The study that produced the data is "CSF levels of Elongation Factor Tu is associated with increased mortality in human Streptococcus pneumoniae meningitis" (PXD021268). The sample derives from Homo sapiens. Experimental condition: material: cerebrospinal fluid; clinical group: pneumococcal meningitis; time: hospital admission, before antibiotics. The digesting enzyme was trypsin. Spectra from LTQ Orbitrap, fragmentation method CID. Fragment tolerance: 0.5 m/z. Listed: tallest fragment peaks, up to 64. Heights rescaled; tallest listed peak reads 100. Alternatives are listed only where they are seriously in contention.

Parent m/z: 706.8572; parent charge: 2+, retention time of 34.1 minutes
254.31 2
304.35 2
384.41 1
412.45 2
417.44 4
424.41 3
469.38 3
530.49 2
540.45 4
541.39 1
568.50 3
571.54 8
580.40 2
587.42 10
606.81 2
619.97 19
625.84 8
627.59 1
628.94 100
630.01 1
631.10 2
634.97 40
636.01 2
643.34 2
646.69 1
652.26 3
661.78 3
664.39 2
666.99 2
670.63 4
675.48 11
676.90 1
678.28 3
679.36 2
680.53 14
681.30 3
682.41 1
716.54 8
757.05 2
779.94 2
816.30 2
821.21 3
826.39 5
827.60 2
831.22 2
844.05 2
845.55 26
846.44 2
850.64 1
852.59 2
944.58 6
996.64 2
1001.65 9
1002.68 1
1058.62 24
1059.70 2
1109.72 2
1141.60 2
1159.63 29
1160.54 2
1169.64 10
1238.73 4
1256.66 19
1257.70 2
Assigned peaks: y2 +ER at 304.35 | y3 +L at 417.44 | y5 +GL at 587.42 | y6 +E at 716.54 | y7 +E at 845.55 | y8 +V at 944.58 | y9 +G at 1001.65 | y10 +G at 1058.62 | y11 +T at 1159.63 | y11^2 at 580.40 | y12 +P at 1256.66 | y12^2 at 628.94 | b5 at 469.38 | b6 +V at 568.50 | b8 +EE at 826.39 | b11 +GLL at 1109.72 | y12-H2O^2 at 619.97 | a6 at 540.45 | y7 isotope at 846.44 | y9 isotope at 1002.68 | y10 isotope at 1059.70 | y11 isotope at 1160.54 | y12 isotope at 1257.70
Possible peptides:
  (cam)-VPTGGVEEGLLER (probable, 85%)
Calculated monoisotopic mass: 1411.7307 Da | Precursor mass error: -21.8 ppm | Intensity explained: 64% | Bonds covered: 10 of 12